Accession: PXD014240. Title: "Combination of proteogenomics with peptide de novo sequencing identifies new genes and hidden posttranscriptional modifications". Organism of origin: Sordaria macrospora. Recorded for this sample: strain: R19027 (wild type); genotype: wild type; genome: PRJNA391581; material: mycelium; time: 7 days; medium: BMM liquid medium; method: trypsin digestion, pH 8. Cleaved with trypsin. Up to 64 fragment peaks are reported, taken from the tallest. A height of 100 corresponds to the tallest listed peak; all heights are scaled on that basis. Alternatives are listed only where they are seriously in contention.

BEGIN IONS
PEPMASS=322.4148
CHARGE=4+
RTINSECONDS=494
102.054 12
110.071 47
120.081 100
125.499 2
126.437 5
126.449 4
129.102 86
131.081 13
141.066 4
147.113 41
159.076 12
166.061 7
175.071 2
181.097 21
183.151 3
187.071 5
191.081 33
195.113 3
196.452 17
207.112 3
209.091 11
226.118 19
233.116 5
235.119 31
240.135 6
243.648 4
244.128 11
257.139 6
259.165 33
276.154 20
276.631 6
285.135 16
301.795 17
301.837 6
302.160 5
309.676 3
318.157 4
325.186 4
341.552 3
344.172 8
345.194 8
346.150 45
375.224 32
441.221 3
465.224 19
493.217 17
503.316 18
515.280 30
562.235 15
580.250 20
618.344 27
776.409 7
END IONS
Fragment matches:
ion	m/z
y1 +K	147.11
y2 +E	276.15
y3 +V	375.22
y4 +K	503.32
y5 +D	618.34
y5^2	309.68
y6^2 +A	345.19
y7 +S	776.41
y1-18	129.10
y4-17^2	243.65
b2-18	209.09
b3-18	346.15
b4-18	493.22
b5-18	580.25
a1	102.05
prec-17^4	318.16
internal-SA-28	131.08
internal-SA-18	141.07
internal-SA	159.08
internal-AD	187.07
internal-PH	235.12
internal-DK	244.13
internal-HF-28	257.14
internal-HF	285.14
immonium H	110.07
immonium F	120.08
Top candidate: EPHFSADKVEK
Confidence in the match: 99%
PTMs: none | Theoretical neutral mass: 1285.6303 Da | Precursor error: -0.1 ppm | From protein: 2-methylcitrate dehydratase (SMACR_01359, A0A8S8ZW27) | Organism: Sordaria macrospora